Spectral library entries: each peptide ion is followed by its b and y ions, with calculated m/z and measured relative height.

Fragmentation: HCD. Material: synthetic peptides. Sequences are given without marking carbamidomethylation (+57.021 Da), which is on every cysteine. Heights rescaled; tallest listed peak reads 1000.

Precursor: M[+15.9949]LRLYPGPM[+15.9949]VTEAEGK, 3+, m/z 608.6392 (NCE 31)
- 147.113 (82) "y1";
- 204.134 (274) "y2";
- 261.127 (10) "b2";
- 265.660 (9) "b4^2+";
- 347.191 (62) "b5^2+";
- 395.718 (38) "b6^2+";
- 404.214 (161) "y4";
- 417.228 (54) "b3";
- 424.228 (120) "b7^2+";
- 472.755 (96) "b8^2+";
- 489.234 (753) "y9^2+";
- 517.745 (32) "y10^2+";
- 530.312 (132) "b4";
- 533.257 (116) "y5";
- 546.272 (76) "b9^2+";
- 566.271 (521) "y11^2+";
- 595.807 (17) "b10^2+";
- 634.304 (453) "y6";
- 646.331 (20) "b11^2+";
- 647.803 (18) "y12^2+";
- 693.375 (958) "b5";
- 733.373 (440) "y7";
- 782.395 (35) "y14^2+";
- 790.428 (20) "b6";
- 847.449 (1000) "b7";
- 880.408 (154) "y8";
- 977.461 (110) "y9";
- 1034.482 (102) "y10";
- 1091.538 (39) "b9";
- 1131.535 (42) "y11";
- 1190.606 (9) "b10"

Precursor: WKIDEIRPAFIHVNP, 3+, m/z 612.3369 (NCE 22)
- 116.071 (469) "y1";
- 230.114 (215) "y2";
- 315.182 (217) "b2";
- 329.182 (117) "y3";
- 582.338 (231) "y10^2+";
- 672.335 (147) "b5";
- 704.373 (231) "y12^2+";
- 753.914 (360) "b12^2+";
- 760.915 (1000) "y13^2+";
- 803.449 (459) "b13^2+";
- 824.962 (147) "y14^2+";
- 860.470 (225) "b14^2+"

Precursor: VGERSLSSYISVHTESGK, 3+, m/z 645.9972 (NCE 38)
- 147.113 (528) "y1";
- 157.097 (88) "b2";
- 204.134 (237) "y2";
- 291.166 (415) "y3";
- 329.661 (237) "y6^2+";
- 420.209 (239) "y4";
- 422.712 (97) "y8^2+";
- 442.241 (72) "b4";
- 479.254 (66) "y9^2+";
- 521.257 (649) "y5";
- 590.304 (58) "b11^2+";
- 642.357 (111) "b6";
- 658.315 (773) "y6";
- 729.389 (203) "b7";
- 757.384 (212) "y7";
- 816.421 (957) "b8";
- 844.416 (649) "y8";
- 895.439 (89) "b17^2+";
- 957.500 (111) "y9";
- 979.484 (1000) "b9";
- 1092.568 (84) "b10";
- 1120.563 (46) "y10";
- 1179.600 (151) "b11";
- 1278.669 (166) "b12"

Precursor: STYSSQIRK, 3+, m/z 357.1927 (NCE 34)
- 147.113 (603) "y1";
- 189.087 (186) "b2";
- 272.682 (28) "y4^2+";
- 303.214 (111) "y2";
- 316.198 (180) "y5^2+";
- 359.714 (204) "y6^2+";
- 416.298 (264) "y3";
- 441.246 (74) "y7^2+";
- 544.357 (272) "y4";
- 631.389 (670) "y5";
- 718.421 (1000) "y6";
- 881.484 (38) "y7"

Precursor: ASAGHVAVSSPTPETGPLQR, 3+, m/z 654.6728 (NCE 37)
- 159.076 (36) "b2";
- 175.119 (156) "y1";
- 257.161 (46) "y4^2+";
- 285.672 (8) "y5^2+";
- 287.135 (9) "b4";
- 297.653 (17) "b7^2+";
- 303.178 (49) "y2";
- 336.195 (8) "y6^2+";
- 347.188 (24) "b8^2+";
- 390.704 (8) "b9^2+";
- 416.262 (16) "y3";
- 424.194 (312) "b5";
- 434.220 (18) "b10^2+";
- 449.243 (309) "y8^2+";
- 482.746 (7) "b11^2+";
- 499.767 (13) "y9^2+";
- 513.314 (210) "y4";
- 523.262 (497) "b6";
- 533.270 (17) "b12^2+";
- 548.293 (11) "y10^2+";
- 570.336 (383) "y5";
- 594.299 (448) "b7";
- 646.318 (17) "b14^2+";
- 671.383 (874) "y6";
- 693.368 (359) "b8";
- 780.400 (102) "b9";
- 800.426 (370) "y7";
- 838.442 (9) "y16^2+";
- 867.432 (130) "b10";
- 897.479 (1000) "y8";
- 964.485 (12) "b11";
- 998.527 (59) "y9";
- 1065.532 (34) "b12";
- 1095.579 (47) "y10"

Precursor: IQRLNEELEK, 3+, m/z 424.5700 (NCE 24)
- 147.113 (80) "y1";
- 199.629 (15) "b3^2+";
- 242.150 (25) "b2";
- 276.155 (39) "y2";
- 313.193 (23) "b5^2+";
- 377.714 (19) "b6^2+";
- 389.239 (52) "y3";
- 398.251 (21) "b3";
- 442.235 (32) "b7^2+";
- 511.335 (7) "b4";
- 515.780 (222) "y8^2+";
- 518.282 (52) "y4";
- 563.299 (18) "b9^2+";
- 579.809 (1000) "y9^2+";
- 625.378 (20) "b5";
- 647.325 (40) "y5";
- 754.421 (17) "b6";
- 761.368 (26) "y6";
- 874.452 (6) "y7";
- 883.463 (58) "b7";
- 996.547 (6) "b8"

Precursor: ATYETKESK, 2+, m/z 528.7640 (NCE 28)
- 147.113 (657) "y1";
- 173.092 (319) "b2";
- 234.145 (386) "y2";
- 442.722 (1000) "y7^2+";
- 491.282 (103) "y4";
- 493.245 (509) "y8^2+";
- 592.330 (397) "y5";
- 721.373 (483) "y6";
- 823.383 (180) "b7";
- 884.436 (937) "y7"

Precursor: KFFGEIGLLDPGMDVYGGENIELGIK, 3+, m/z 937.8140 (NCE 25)
- 147.113 (126) "y1";
- 260.197 (31) "y2";
- 317.218 (187) "y3";
- 423.239 (27) "b3";
- 430.302 (136) "y4";
- 559.345 (158) "y5";
- 560.805 (36) "b10^2+";
- 596.814 (236) "y11^2+";
- 609.303 (108) "b5";
- 637.843 (68) "b12^2+";
- 646.348 (31) "y12^2+";
- 672.429 (48) "y6";
- 703.363 (31) "b13^2+";
- 703.862 (35) "y13^2+";
- 722.387 (185) "b6";
- 760.876 (367) "b14^2+";
- 779.409 (54) "b7";
- 786.472 (150) "y7";
- 810.411 (222) "b15^2+";
- 846.419 (531) "y16^2+";
- 891.942 (67) "b16^2+";
- 892.493 (223) "b8";
- 903.933 (79) "y17^2+";
- 915.515 (106) "y8";
- 920.453 (120) "b17^2+";
- 972.536 (322) "y9";
- 1005.577 (357) "b9";
- 1029.557 (1000) "y10";
- 1045.527 (34) "y20^2+";
- 1120.604 (813) "b10";
- 1127.048 (48) "b21^2+";
- 1166.591 (53) "y22^2+";
- 1191.570 (58) "b22^2+";
- 1192.621 (963) "y11";
- 1274.678 (95) "b12";
- 1291.689 (105) "y12";
- 1405.718 (71) "b13";
- 1406.716 (199) "y13";
- 1520.745 (124) "b14";
- 1619.814 (67) "b15"

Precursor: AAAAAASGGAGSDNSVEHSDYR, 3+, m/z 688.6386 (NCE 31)
- 143.081 (493) "b2";
- 175.119 (260) "y1";
- 214.119 (748) "b3";
- 285.156 (581) "b4";
- 338.182 (894) "y2";
- 356.193 (443) "b5";
- 427.230 (121) "b6";
- 540.241 (230) "y4";
- 677.300 (397) "y5";
- 683.287 (350) "y12^2+";
- 718.805 (177) "y13^2+";
- 747.316 (405) "y14^2+";
- 775.827 (676) "y15^2+";
- 806.343 (300) "y6";
- 806.353 (300) "b19^2+";
- 819.343 (1000) "y16^2+";
- 854.862 (573) "y17^2+";
- 890.380 (543) "y18^2+";
- 925.899 (172) "y19^2+";
- 992.443 (137) "y8";
- 1106.486 (129) "y9";
- 1365.567 (134) "y12"